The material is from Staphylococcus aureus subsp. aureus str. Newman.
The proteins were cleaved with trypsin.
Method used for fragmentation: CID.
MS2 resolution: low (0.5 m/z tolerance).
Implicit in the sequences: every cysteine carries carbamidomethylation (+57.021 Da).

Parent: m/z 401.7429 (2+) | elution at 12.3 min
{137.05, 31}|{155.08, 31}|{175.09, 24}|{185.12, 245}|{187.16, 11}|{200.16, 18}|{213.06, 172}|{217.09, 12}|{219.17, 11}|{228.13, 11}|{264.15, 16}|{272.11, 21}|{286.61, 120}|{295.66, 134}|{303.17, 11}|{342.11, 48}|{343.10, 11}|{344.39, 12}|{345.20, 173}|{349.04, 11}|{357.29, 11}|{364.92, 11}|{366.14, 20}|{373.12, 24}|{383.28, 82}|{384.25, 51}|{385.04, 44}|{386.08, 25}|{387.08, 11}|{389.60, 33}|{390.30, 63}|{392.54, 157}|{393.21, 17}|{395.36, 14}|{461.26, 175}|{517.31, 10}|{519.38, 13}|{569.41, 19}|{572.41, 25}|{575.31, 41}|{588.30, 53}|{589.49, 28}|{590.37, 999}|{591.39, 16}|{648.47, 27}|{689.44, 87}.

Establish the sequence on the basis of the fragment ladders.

For the precursor at m/z 401.7429 in charge state 2+, the neutral mass is 801.471 Da.

Series: y; read from: C-terminus; start: water plus a proton (19.018):
y1 175.09: +156.07 = R
y3 390.30: +215.21 = tentatively K/Q + S, or N + T, order unknown
y4 461.26: +70.96 = A
y5 590.37: +129.11 = E
y6 689.44: +99.07 = V
Intact peptide (MH+) less the final y ion: 113.04 = L/I

With a proton (1.007) as the starting point, the b ladder from the N-terminus reads:
b2 213.06: +212.05 = tentatively D + P, or L/I + V, order unknown
b3 342.11: +129.05 = E

Result: LVEA{215.21}R, incomplete where a mass is shown. Leu and Ile weigh the same, so both are written L.

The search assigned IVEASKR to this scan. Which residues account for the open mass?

SK weighs 215.127, for the gap of 215.21.
Total: 801.471 Da calculated, 801.471 Da from the precursor.

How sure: 99%
Peaks accounted for:
175.09	y1
390.30	y3
461.26	y4
590.37	y5
295.66	y5++
689.44	y6
345.20	y6++
213.06	b2
342.11	b3
373.12	y3-NH3
572.41	y5-H2O
286.61	y5-H2O++
185.12	a2
392.54	precursor-H2O++
591.39	y5 isotope